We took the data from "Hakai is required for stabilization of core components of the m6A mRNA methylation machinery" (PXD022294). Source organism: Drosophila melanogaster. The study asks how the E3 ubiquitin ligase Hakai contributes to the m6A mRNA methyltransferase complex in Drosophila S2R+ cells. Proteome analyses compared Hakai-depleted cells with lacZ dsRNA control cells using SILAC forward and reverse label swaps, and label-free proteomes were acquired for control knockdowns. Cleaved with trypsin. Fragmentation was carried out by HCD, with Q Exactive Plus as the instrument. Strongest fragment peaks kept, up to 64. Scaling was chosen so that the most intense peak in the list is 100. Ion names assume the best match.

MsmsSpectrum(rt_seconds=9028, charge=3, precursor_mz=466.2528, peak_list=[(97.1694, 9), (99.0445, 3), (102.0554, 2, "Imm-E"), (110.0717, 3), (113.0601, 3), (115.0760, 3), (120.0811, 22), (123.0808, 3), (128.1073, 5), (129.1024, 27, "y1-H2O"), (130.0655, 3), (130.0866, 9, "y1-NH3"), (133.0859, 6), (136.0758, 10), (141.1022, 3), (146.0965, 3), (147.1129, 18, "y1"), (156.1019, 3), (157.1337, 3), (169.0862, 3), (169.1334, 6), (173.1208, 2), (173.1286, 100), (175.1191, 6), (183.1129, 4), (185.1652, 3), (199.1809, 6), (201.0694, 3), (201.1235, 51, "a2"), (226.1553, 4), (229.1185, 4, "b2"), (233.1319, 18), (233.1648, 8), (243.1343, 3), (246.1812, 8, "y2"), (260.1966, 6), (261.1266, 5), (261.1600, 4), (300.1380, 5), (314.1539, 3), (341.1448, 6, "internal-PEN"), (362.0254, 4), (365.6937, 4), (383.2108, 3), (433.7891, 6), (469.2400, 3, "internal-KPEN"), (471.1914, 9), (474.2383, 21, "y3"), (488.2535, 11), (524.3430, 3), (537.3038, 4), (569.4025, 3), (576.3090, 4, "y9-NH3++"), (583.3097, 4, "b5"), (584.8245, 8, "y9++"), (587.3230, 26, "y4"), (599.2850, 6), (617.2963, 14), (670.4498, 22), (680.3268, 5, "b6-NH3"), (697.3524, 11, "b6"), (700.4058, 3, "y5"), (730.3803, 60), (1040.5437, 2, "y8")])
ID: DLKPENILC(+125.05)VK
Match probability: 99%
Chemical formula: C62H105N15O19S | Share of listed intensity explained: 34% | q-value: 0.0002 | Order not fixed by the main ion series: D1-L2, P4-E5